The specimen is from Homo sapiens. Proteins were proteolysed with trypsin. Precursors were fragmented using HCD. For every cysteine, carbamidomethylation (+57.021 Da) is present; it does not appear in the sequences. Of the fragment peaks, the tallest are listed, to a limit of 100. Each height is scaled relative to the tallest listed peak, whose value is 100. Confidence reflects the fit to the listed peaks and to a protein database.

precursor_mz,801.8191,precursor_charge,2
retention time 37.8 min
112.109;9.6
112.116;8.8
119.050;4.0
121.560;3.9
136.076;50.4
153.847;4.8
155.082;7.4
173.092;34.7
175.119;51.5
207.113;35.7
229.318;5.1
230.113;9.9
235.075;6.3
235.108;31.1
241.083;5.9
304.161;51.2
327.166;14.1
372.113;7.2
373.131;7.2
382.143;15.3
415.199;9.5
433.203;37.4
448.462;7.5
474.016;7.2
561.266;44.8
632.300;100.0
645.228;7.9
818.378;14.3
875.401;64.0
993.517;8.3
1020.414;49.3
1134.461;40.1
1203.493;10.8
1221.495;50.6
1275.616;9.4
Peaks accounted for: 136.076 (Imm-Y); 175.119 (y1); 207.113 (a2); 235.108 (b2); 304.161 (y2); 433.203 (y3); 561.266 (y4); 632.300 (y5); 818.378 (y6); 875.401 (y7)
Hits: {"YAMSN(deam)CGWAQEER": "99%"}
Chemical formula: C66H95N19O24S2
Monoisotopic mass: 1601.6239 Da
Precursor mass error: -0.1 ppm
Explained intensity: 58%
Cleavages seen: 8 of 12
Organism: Homo sapiens
Stretches of unproven order: Y1-A2, M3-C6